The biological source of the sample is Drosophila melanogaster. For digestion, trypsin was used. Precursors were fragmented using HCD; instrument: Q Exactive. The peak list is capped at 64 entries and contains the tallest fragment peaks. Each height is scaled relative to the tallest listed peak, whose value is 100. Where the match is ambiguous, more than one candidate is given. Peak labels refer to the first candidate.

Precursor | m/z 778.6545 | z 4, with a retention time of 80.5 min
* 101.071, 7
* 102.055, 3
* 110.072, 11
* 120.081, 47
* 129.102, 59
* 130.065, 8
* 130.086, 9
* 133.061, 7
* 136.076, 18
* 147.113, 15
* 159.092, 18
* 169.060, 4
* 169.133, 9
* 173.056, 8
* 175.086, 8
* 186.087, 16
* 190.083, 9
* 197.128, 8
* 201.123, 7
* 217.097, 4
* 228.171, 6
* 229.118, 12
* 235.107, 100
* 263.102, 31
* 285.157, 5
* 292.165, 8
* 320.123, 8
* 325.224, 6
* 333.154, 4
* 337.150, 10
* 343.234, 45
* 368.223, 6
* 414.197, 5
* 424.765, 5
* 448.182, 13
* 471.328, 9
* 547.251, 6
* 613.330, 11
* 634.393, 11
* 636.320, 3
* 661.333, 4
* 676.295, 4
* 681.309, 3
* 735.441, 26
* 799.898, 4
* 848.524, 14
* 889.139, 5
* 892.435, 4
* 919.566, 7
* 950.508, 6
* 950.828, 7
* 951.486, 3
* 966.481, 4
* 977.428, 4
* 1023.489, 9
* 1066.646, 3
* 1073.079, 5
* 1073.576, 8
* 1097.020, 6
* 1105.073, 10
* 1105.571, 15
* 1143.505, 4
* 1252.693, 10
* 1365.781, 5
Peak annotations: 147.113 y1; 343.234 y3; 471.328 y4; 634.393 y5; 735.441 y6; 368.223 y6^2+; 848.524 y7; 424.765 y7^2+; 919.566 y8; 1252.693 y11; 1365.781 y12; 1105.073 y19^2+; 950.508 y25^3+; 263.102 b2; 320.123 b3; 448.182 b4; 547.251 b5; 676.295 b6; 1023.489 b18^2+; 1097.020 b19^2+; 129.102 y1-H2O; 130.086 y1-NH3; 228.171 y2-H2O; 325.224 y3-H2O; 1073.079 y19-CH4SO^2+; 235.107 a2; 169.133 PV-CO internal; 186.087 GQ internal; 197.128 PV internal; 201.123 VE-CO internal; 229.118 VE internal; 285.157 GQV internal; 292.165 YK internal; 333.154 FGQ internal; 414.197 GQVE internal; 101.071 imm Q; 102.055 imm E; 110.072 imm H; 120.081 imm F; 136.076 imm Y; 1073.576 y19-CH4SO^2+ isotope; 1105.571 y19^2+ isotope
Top candidate: DFGQVEVKPEM(+15.99)IGHYLGEFALTYKPVK (high)
Mods: oxidation on M11
Chemical formula: C145H219N33O41S
Precursor mass error: +3.3 ppm
Backbone bonds with an ion: 16 of 26
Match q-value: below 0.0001
Taxon: Drosophila melanogaster
Residues whose order the peaks leave open: D1-F2, V7-K8, P9-Y15, G17-E18, P25-V26